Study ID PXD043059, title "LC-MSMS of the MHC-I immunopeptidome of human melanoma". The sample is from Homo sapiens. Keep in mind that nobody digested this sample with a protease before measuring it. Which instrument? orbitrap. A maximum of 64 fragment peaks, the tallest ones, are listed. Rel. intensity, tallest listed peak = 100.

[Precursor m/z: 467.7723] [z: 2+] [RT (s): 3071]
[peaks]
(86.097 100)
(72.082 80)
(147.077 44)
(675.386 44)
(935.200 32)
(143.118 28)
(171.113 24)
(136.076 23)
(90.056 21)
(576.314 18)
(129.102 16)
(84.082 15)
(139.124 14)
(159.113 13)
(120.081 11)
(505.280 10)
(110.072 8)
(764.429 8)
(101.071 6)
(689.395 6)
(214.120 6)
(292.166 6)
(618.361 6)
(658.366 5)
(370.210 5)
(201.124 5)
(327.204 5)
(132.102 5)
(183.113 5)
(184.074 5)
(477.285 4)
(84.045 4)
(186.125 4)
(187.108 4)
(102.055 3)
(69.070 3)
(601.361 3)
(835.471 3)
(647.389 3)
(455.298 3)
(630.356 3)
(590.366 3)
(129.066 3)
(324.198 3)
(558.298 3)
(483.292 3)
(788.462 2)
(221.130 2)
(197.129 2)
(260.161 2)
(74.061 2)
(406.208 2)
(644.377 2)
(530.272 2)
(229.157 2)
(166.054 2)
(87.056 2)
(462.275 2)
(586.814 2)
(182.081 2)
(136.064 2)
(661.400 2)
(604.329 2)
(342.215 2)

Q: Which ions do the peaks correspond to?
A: 72.082: immonium V, 84.082: immonium K-NH3, 86.097: immonium L/I, 87.056: immonium N, 90.056: y1, 129.066: y2-H2O, 136.076: immonium Y, 143.118: a2, 147.077: y2, 171.113: b2, 186.125: int(NV-CO), 214.120: int(NV), 260.161: y3, 292.166: int(YK), 327.204: int(NVI), 342.215: int(KNV), 406.208: int(YKN), 455.298: int(KNVI), 462.275: b4, 505.280: int(YKNV), 558.298: b5-H2O, 576.314: b5, 601.361: y6, 647.389: a6, 658.366: b6-NH3, 675.386: b6, 764.429: y7, 788.462: b7, 835.471: y8

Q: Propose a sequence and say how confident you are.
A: VAYKNVIGA
Match confidence: 99%
Runners-up: nothing close

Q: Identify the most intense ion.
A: The signal at m/z 86.097 is annotated immonium L/I: the immonium ion of leucine or isoleucine.

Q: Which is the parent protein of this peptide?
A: 14-3-3 protein epsilon (YWHAE, P62258), residues 47 to 55.

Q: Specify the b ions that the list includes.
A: b2, b4, b5, b6 and b7.

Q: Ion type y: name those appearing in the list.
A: y1, y2, y3, y6, y7 and y8.